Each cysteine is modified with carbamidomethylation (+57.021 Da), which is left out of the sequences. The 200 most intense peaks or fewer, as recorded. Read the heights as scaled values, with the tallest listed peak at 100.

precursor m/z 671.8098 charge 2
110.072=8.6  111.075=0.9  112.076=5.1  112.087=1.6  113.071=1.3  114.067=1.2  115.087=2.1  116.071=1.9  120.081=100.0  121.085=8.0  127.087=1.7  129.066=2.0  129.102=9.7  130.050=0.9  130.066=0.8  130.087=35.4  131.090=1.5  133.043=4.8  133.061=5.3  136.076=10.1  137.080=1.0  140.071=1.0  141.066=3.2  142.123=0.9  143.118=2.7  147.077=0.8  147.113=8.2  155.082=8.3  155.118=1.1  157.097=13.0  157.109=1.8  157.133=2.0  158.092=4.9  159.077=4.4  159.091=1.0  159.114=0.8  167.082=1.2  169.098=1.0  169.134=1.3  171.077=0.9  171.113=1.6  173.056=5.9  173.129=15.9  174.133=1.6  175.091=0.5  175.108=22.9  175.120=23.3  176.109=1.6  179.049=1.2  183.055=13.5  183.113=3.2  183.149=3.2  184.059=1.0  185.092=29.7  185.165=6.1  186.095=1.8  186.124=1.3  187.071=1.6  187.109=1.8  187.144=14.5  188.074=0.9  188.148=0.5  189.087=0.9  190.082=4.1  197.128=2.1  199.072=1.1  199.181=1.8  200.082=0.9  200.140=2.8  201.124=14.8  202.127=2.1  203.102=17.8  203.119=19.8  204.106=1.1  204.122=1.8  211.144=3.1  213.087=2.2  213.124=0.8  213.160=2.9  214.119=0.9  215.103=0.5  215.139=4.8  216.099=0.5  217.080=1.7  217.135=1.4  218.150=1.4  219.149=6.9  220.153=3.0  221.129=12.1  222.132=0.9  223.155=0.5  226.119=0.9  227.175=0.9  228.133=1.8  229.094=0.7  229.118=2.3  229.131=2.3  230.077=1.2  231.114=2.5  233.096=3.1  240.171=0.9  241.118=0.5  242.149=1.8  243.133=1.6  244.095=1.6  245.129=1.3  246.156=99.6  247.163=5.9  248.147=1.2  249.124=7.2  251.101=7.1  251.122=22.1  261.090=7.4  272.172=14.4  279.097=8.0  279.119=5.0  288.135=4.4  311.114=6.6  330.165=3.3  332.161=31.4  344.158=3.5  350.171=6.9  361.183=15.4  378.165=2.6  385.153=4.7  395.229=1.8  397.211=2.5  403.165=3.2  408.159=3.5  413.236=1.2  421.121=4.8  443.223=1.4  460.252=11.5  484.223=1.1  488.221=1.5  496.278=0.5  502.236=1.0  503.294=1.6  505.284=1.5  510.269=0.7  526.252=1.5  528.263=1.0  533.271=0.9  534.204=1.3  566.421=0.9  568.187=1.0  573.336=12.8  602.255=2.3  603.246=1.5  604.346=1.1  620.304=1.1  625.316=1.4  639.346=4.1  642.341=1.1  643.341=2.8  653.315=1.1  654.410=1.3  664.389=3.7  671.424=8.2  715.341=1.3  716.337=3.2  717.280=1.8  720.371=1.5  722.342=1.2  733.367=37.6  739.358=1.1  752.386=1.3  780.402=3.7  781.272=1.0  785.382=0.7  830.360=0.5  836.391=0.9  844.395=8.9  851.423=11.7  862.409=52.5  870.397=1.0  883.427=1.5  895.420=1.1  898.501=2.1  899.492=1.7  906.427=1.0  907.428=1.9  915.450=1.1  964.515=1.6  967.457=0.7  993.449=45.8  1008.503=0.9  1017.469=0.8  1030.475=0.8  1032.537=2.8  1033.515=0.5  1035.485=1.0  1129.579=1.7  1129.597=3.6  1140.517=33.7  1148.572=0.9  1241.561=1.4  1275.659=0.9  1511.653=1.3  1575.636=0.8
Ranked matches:
1. TTFMECLVDAR | secure, 99%
Monoisotopic mass: 1341.6057 Da
Error: -0.5 ppm
Share of listed intensity explained: 60%
Precursor neutral mass: 1341.605 Da
Interpreted peaks: 175.120 [y1], 246.156 [y2], 361.183 [y3], 460.252 [y4], 573.336 [y5], 733.367 [y6], 862.409 [y7], 993.449 [y8], 1140.517 [y9], 1241.561 [y10], 203.102 [b2], 350.171 [b3], 157.109 [y1-H2O], 158.092 [y1-NH3], 229.131 [y2-NH3], 344.158 [y3-NH3], 443.223 [y4-NH3], 716.337 [y6-NH3], 844.395 [y7-H2O], 488.221 [y8-H2O 2+], 185.092 [b2-H2O], 332.161 [b3-H2O], 175.108 [a2], 159.077 [int(DA-CO)], 185.165 [int(LV-CO)], 187.071 [int(DA)], 187.109 [int(VD-CO)], 213.160 [int(LV)], 215.103 [int(VD)], 221.129 [int(TF-CO)], 231.114 [int(TF-H2O)], 233.096 [int(ME-CO)], 249.124 [int(TF)], 251.122 [int(FM-CO)], 261.090 [int(ME)], 279.119 [int(FM)], 385.153 [int(ECL-H2O)], 403.165 [int(ECL)], 408.159 [int(FME)], 421.121 [int(MEC)], 502.236 [int(ECLV)], 534.204 [int(MECL)], 568.187 [int(FMEC)], 112.087 [imm R-NH3], 120.081 [imm F], 133.043 [imm C(cam)], 121.085 [imm F iso1], 176.109 [a2 iso1], 186.095 [b2-H2O iso1], 204.106 [b2 iso1], 222.132 [int(TF-CO) iso1]

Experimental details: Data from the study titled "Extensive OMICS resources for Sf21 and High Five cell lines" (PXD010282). Species listed for the study: Spodoptera frugiperda and Trichoplusia ni. The peptides come from proteins digested with trypsin. Multiply charged fragments may be listed at their singly charged m/z, since the data were charge-deconvoluted.